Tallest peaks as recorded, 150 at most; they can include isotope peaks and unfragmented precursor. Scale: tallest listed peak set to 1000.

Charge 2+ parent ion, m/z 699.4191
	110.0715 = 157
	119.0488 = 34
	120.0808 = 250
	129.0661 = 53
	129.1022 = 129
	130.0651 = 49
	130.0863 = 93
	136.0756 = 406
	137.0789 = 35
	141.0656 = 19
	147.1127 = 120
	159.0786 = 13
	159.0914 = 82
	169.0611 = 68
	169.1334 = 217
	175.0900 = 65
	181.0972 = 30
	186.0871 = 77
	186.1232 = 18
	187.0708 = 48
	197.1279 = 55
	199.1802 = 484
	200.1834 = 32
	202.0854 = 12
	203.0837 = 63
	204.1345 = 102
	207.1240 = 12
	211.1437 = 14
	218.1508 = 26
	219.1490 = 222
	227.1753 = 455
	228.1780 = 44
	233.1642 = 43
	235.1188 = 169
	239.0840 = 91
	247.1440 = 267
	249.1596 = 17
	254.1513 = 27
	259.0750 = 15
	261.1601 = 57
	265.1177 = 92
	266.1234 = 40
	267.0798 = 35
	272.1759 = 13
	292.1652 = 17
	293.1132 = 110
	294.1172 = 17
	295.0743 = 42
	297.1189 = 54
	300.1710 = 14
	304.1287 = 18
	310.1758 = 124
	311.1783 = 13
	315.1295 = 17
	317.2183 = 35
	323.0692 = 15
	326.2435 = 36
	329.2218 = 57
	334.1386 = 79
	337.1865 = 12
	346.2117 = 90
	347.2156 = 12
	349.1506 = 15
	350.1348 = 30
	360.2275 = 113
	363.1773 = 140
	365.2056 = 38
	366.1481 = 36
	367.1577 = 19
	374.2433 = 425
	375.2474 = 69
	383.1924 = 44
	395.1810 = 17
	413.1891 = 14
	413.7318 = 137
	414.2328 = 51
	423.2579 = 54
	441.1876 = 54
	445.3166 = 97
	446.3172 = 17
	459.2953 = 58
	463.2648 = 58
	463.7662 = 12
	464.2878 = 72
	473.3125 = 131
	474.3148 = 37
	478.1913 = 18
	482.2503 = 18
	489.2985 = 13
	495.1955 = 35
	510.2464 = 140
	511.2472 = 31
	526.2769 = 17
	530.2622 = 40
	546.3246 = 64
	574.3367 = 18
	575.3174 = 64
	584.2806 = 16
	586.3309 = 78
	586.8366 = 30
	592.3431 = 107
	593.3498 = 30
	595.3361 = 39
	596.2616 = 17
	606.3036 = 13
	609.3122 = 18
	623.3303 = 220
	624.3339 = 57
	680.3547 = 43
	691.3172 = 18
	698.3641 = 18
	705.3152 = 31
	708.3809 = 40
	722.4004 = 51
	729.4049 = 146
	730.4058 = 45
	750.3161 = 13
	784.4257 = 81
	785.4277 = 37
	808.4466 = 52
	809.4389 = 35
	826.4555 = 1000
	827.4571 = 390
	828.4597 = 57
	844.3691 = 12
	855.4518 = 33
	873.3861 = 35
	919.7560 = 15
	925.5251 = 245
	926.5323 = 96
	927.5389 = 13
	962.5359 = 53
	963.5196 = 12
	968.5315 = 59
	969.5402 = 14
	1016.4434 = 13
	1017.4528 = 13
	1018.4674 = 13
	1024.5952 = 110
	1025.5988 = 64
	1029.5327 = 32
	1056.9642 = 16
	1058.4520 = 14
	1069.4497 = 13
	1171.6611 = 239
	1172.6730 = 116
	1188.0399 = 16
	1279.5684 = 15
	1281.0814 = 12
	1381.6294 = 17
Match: LIFVVPHQFIGK (very high, 99%)
PTMs: none | Formula: C70H108N16O14 | Monoisotopic mass: 1396.8231 Da | Backbone bonds with an ion: 10 of 11 | Neutral mass: 1396.824 Da | Order not fixed by the main ion series: none
Fragment assignments: y1 (147.11), y2 (204.13), y3 (317.22), y4 (464.29), y5 (592.34), y6 (729.40), y6++ (365.21), y7 (826.46), y7++ (413.73), y8 (925.53), y8++ (463.26), y9 (1024.60), y10 (1171.66), y10++ (586.33), b2 (227.18), b3 (374.24), b4 (473.31), y1-H2O (129.10), y1-NH3 (130.09), y2-H2O (186.12), y5-NH3 (575.32), a2 (199.18), a4 (445.32), int(VP-CO) (169.13), int(VP) (197.13), int(PH-CO) (207.12), int(FV-CO) (219.15), int(IF-CO) (233.16), int(PH) (235.12), int(FV) (247.14), int(IF) (261.16), int(HQ) (266.12), int(FVV) (346.21), int(IFV) (360.23), int(PHQ) (363.18), int(IFVV) (459.30), int(PHQF) (510.25), int(HQFI) (526.28), int(PHQFI) (623.33), int(PHQFIG) (680.35), H immonium (110.07), F immonium (120.08), a2 iso1 (200.18), b2 iso1 (228.18), int(FVV) iso1 (347.22), b3 iso1 (375.25), y7++ iso1 (414.23), a4 iso1 (446.32), y8++ iso1 (463.77), b4 iso1 (474.31), int(PHQF) iso1 (511.25), y10++ iso1 (586.84), y5 iso1 (593.35), int(PHQFI) iso1 (624.33), y6 iso1 (730.41), y7 iso1 (827.46), y7 iso2 (828.46), y8 iso1 (926.53), y8 iso2 (927.54), y9 iso1 (1025.60), y10 iso1 (1172.67)

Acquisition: The origin of the sample is Homo sapiens. The peptide ions were fragmented by HCD.